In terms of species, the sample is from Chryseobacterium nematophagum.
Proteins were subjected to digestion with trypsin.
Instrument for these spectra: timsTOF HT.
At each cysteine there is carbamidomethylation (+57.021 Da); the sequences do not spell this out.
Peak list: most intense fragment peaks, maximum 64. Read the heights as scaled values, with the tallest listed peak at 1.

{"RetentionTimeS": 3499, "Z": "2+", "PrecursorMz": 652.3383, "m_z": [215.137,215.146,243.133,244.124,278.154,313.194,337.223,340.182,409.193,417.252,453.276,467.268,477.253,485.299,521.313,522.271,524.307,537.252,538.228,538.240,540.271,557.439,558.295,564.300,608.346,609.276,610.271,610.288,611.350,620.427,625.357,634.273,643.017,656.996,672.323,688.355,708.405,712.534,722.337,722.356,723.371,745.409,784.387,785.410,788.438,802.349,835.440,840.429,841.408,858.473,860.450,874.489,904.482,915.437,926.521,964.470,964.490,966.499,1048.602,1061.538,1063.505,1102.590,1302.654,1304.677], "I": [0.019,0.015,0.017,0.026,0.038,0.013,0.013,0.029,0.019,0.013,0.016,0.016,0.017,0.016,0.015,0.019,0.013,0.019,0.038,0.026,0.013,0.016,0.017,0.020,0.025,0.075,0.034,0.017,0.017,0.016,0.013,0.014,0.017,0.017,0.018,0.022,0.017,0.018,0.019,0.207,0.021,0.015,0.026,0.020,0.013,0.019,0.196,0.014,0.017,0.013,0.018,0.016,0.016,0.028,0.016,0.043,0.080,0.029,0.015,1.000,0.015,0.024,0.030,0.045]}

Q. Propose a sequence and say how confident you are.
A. Q(deam)IPEILAEMMK
Estimated probability: 0.98
Could also be: nothing close

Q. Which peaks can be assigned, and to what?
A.
1061.538 → y9
722.356 → y6
835.440 → y7
964.490 → y8
609.276 → y5
278.154 → y2
340.182 → b3
538.240 → y4
564.300 → b5-18
409.193 → y3
522.271 → y9-18^2
215.137 → a2
243.133 → b2
524.307 → int PEILA

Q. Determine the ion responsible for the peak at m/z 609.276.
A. For m/z 609.276, the assignment is y5: the last 5 residues (AEMMK), charge 1+.

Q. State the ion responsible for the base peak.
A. Assignment for m/z 1061.538: y9, i.e. the last 9 residues (PEILAEMMK), charge 1+.